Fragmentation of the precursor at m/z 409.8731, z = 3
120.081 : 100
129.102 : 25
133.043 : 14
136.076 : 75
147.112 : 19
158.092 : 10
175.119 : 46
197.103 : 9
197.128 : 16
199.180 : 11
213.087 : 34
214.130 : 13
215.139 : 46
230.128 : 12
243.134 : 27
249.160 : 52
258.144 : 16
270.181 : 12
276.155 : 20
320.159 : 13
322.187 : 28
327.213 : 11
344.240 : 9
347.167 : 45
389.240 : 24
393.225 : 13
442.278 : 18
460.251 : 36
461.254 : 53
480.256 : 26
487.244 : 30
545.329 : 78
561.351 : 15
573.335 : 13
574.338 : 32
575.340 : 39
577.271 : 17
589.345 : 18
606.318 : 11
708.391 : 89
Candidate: GRIC[+57.0215]FNSAFR (near certain, 99%)
Calculated monoisotopic mass: 1226.5979 Da | Intensity explained: 27% | Bonds covered: 7 of 9 | Taxon: Fervidobacterium pennivorans
Fragment assignments:
Imm-F: 120.081
Imm-C(cam): 133.043
y1-NH3: 158.092
y1: 175.119
b2-NH3: 197.103
b2: 214.130
y2: 322.187
b3: 327.213
y3: 393.225
y4: 480.256
b4: 487.244
y5-NH3: 577.271

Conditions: Organism: Fervidobacterium pennivorans DSM 9078. Proteins were extracted by bead-beating, briefly run into SDS-PAGE as a single band, alkylated and digested with trypsin. Peptides were analysed on an Orbitrap Exploris 480 in data-dependent mode and quantified by spectral counting. Sample details: strain: DSM 9078; genome: CP003260. Protein digestion was performed with trypsin. The instrument was Orbitrap Exploris 480.